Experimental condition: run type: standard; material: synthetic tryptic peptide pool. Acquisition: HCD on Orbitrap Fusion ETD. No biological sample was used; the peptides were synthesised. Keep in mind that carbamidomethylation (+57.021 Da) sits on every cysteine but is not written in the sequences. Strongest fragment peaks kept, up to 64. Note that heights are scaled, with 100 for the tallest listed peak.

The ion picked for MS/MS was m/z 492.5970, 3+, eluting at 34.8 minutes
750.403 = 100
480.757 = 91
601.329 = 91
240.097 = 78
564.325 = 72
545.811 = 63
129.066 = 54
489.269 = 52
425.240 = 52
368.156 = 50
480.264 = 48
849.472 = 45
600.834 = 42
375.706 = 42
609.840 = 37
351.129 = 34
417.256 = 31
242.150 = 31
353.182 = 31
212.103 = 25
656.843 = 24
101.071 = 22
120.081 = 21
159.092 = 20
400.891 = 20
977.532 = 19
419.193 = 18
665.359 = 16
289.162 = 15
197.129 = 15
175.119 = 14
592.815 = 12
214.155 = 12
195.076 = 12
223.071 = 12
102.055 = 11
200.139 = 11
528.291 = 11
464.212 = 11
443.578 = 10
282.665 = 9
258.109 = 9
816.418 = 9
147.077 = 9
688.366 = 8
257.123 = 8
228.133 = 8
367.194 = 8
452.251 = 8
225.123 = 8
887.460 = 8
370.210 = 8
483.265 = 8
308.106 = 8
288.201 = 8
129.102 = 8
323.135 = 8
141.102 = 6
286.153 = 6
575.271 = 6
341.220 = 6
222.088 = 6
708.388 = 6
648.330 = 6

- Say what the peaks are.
  101.071 imm(Q), 102.055 a1+, 120.081 imm(F), 159.092 imm(W), 175.119 y1+, 200.139 internal-QV-CO, 214.155 internal-QL-CO, 228.133 internal-QV, 240.097 b2-H2O+, 242.150 internal-QL, 257.123 internal-QQ, 258.109 b2+, 282.665 y4++, 286.153 internal-VW, 289.162 y2+, 341.220 internal-LQV, 367.194 y5-NH3++, 368.156 b3-H2O+, 370.210 internal-QQL, 375.706 y5++, 417.256 y3+, 425.240 y6++, 480.757 y7-NH3++, 489.269 y7++, 545.811 y8++, 564.325 y4+, 601.329 y9-NH3++, 609.840 y9++, 665.359 y10-NH3++, 750.403 y5+, 849.472 y6+, 977.532 y7+

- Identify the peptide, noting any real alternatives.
  EQQLQVWFKNR
Estimated confidence: confident
Not ruled out: -

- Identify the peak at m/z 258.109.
  At m/z 258.109 the ion is b2+, which denotes the first 2 residues (EQ), charge 1+.

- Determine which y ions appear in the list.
  y1, y2, y3, y4, y5, y6, y7, y8 and y9.

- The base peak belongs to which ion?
  The signal at m/z 750.403 is annotated y5+: the last 5 residues (WFKNR), charge 1+.

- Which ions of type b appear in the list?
  b2.